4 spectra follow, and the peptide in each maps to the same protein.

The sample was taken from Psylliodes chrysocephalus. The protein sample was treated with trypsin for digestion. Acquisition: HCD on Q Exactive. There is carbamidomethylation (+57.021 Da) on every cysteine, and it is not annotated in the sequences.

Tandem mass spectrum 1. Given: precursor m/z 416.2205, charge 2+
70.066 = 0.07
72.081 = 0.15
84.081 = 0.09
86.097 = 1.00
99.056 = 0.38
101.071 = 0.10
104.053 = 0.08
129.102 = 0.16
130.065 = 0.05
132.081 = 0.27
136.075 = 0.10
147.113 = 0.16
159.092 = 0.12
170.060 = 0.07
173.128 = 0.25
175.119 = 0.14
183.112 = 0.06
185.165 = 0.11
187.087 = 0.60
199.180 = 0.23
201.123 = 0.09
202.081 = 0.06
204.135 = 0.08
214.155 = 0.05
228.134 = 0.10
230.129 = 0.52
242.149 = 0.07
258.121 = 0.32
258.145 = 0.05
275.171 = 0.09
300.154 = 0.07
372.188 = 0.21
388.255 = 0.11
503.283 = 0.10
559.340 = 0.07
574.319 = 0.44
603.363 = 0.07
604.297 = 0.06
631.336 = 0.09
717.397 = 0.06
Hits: {"AWADIQK": "99%"}
Peaks accounted for: y1 (147.11), y2 (275.17), y3 (388.26), y4 (503.28), y5 (574.32), b2 (258.12), y1-H2O (129.10), y2-NH3 (258.15), y6-NH3^2 (372.19), a2 (230.13), internal IQ-CO (214.16), internal IQ (242.15), internal ADI (300.15), immonium K-NH3 (84.08), immonium L/I (86.10), immonium Q (101.07), immonium W (159.09)

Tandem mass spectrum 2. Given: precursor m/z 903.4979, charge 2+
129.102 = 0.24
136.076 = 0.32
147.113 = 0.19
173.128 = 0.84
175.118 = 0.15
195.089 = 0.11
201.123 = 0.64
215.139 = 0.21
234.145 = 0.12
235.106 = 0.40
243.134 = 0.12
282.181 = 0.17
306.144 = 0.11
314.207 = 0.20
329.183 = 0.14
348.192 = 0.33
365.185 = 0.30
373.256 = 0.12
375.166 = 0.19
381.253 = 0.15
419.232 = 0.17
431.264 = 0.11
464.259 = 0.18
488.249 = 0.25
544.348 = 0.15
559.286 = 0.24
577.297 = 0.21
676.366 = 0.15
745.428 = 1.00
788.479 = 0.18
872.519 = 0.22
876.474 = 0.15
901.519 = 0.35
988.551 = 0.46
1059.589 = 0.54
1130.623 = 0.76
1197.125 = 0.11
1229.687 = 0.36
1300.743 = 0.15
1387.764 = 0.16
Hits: {"YALASAVAASGVPALVMSK": "99%"}
Peaks accounted for: y1 (147.11), y2 (234.15), y3 (365.19), y7 (745.43), y9 (901.52), y10 (988.55), y11 (1059.59), y12 (1130.62), y13 (1229.69), y15 (1387.76), b2 (235.11), b3 (348.19), b4 (419.23), b6 (577.30), b7 (676.37), y1-H2O (129.10), b5-H2O (488.25), b6-H2O (559.29), internal PAL (282.18), internal ASAV (329.18), immonium Y (136.08)

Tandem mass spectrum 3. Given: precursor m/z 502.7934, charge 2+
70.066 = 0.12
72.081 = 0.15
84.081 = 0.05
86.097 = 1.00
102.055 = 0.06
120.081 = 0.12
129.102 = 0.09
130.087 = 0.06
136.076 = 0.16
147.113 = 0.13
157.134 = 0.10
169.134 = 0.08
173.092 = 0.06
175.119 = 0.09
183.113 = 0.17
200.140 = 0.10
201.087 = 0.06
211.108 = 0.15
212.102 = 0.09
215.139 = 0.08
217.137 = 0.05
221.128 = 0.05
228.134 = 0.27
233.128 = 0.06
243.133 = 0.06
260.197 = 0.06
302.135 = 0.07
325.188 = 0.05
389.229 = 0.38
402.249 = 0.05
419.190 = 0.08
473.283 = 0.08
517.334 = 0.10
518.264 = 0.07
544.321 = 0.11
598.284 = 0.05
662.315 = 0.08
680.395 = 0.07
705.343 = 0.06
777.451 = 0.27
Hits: {"LNPYSAVLK": "99%"}
Peaks accounted for: y1 (147.11), y2 (260.20), y5 (517.33), y6 (680.40), y7 (777.45), y7^2 (389.23), b2 (228.13), b3 (325.19), y1-H2O (129.10), y1-NH3 (130.09), b2-NH3 (211.11), a2 (200.14), internal NP (212.10), internal PYSA (419.19), internal PYSAV (518.26), immonium P (70.07), immonium V (72.08), immonium K-NH3 (84.08), immonium L/I (86.10), immonium Y (136.08)

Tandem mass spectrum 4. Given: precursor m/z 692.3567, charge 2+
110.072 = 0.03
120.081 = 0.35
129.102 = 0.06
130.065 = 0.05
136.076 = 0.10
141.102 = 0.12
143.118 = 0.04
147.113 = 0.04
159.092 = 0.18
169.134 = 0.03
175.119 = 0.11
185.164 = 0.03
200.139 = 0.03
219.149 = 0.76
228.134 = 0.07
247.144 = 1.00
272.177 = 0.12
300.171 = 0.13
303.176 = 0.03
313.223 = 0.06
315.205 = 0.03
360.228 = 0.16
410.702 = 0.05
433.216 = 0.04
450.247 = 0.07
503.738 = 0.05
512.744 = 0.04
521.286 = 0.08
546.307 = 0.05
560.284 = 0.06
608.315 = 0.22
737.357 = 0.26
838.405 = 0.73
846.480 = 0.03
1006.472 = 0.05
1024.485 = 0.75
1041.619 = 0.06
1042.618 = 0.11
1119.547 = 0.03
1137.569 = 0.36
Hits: {"FVIWTESAFQR": "99%"}
Peaks accounted for: y1 (175.12), y2 (303.18), y3 (450.25), y4 (521.29), y5 (608.32), y6 (737.36), y7 (838.41), y8 (1024.49), y8^2 (512.74), y9 (1137.57), b2 (247.14), b3 (360.23), b4 (546.31), y3-NH3 (433.22), y7-H2O^2 (410.70), y8-H2O (1006.47), y8-H2O^2 (503.74), y9-H2O^2 (560.28), a2 (219.15), internal IW-CO (272.18), internal IW (300.17), immonium F (120.08), immonium W (159.09)

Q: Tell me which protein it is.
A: Large ribosomal subunit protein uL4 C-terminal domain-containing protein (PSYICH_LOCUS5565, A0A9P0CRF0).

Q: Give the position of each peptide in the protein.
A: YALASAVAASGVPALVMSK (125-143), AWADIQK (179-185), FVIWTESAFQR (252-262), LNPYSAVLK (331-339).

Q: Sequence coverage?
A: They account for 46 of the protein's 407 residues (11%).